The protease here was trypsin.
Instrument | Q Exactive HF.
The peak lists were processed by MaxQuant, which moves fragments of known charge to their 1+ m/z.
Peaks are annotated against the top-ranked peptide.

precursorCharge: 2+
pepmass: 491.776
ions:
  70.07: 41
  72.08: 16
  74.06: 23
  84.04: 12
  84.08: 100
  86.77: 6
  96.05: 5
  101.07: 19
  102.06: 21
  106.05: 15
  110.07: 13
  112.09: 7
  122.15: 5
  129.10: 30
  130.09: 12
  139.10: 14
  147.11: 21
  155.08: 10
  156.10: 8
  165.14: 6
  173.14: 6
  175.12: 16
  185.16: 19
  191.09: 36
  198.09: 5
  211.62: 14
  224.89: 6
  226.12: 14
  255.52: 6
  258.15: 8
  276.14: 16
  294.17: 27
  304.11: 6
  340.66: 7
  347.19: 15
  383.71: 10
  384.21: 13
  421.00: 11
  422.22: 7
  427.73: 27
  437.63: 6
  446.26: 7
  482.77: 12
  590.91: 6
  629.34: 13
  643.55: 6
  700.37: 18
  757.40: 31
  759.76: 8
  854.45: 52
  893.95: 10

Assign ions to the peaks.
y1 +R 175.12, y7 629.34, y8 +A 700.37, y9 +G 757.40, y10 +P 854.45, y10²⁺ 427.73, parent-H2O²⁺ 482.77, int PGA 226.12, imm(P) 70.07, imm(K-NH3) 84.08, imm(R-NH3) 112.09

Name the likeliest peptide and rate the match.
KPGASGAPAAR
Assignment confidence: 99%
Not ruled out: none

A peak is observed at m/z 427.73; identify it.
The annotation at m/z 427.73 is y10²⁺, which stands for the last 10 residues (PGASGAPAAR), charge 2+.

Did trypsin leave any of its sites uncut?
No missed cleavages.

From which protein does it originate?
Stage II sporulation protein E (SpoIIE) (SRIMR7_27375, A0ABY3Z6X3), residues 229 to 239.

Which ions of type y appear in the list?
y1, y7, y8, y9 and y10.